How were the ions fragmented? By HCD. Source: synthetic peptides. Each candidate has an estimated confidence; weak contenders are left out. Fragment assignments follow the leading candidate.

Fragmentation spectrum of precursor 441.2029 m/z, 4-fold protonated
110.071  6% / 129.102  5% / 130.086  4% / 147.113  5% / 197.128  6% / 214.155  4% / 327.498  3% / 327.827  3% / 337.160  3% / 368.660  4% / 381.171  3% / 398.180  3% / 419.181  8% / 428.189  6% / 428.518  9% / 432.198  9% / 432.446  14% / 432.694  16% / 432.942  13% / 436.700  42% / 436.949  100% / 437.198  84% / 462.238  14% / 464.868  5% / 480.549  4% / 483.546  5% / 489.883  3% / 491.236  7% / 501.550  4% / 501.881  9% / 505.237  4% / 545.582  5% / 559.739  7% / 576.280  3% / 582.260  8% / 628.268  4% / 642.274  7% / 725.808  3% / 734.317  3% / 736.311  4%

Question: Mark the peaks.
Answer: {"y1": 147.113, "y4": 462.238, "y5": 576.280, "y6": 736.311, "y6++": 368.660, "y10++": 559.739, "y11++": 628.268, "y11+++": 419.181, "y12+++": 464.868, "y1-H2O": 129.102, "y1-NH3": 130.086, "b9-NH3++": 505.237, "b11-NH3++": 642.274, "b13-NH3++": 734.317, "a2": 214.155, "precursor-H2O++++": 436.700, "precursor-NH3++++": 436.949, "immonium H": 110.071, "precursor-NH3++++ M+1": 437.198}

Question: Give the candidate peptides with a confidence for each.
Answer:
* QIQHHSTGHC[Carbamidomethyl]NPSMK, 0.99

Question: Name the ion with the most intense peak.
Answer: The ion at m/z 436.949 is precursor-NH3++++, corresponding to the whole peptide after loss of ammonia.